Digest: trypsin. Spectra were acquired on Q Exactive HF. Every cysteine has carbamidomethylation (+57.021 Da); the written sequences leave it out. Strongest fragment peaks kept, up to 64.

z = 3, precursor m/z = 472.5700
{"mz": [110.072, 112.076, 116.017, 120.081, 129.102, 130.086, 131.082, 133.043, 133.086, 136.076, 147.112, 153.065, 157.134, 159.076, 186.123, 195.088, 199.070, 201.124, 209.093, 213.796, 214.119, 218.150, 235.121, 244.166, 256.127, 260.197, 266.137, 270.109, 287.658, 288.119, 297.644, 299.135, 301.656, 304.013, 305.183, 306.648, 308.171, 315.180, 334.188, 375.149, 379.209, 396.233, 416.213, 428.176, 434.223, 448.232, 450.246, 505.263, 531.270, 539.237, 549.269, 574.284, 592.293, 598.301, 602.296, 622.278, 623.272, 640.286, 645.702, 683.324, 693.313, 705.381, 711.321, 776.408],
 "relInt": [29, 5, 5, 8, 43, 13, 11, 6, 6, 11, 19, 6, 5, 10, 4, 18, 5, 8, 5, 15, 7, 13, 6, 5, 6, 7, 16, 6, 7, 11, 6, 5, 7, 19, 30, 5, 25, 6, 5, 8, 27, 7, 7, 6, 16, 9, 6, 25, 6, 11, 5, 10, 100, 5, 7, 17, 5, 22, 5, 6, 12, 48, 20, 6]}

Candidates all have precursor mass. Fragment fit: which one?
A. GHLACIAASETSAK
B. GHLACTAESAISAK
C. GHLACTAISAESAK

GHLACTAISAESAK, candidate C. A count of matched b and y ions gives 7 for A, 11 for B and 14 for C.

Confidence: 99%
Marked peaks: 110.072 is Imm-H, 129.102 is y1-H2O, 130.086 is y1-NH3, 131.082 is int. SA-CO, 133.043 is Imm-C(cam), 147.112 is y1, 159.076 is int. SA, 195.088 is b2, 201.124 is y2-NH3, 218.150 is y2, 270.109 is int. SAE-H2O, 288.119 is int. SAE, 305.183 is y3, 308.171 is b3, 375.149 is int. SAES, 379.209 is b4, 416.213 is y4-H2O, 434.223 is y4, 505.263 is y5, 539.237 is b5, 574.284 is y6-H2O, 592.293 is y6, 602.296 is y12-H2O^2, 622.278 is b6-H2O, 640.286 is b6, 683.324 is a7, 693.313 is b7-H2O, 705.381 is y7, 711.321 is b7, 776.408 is y8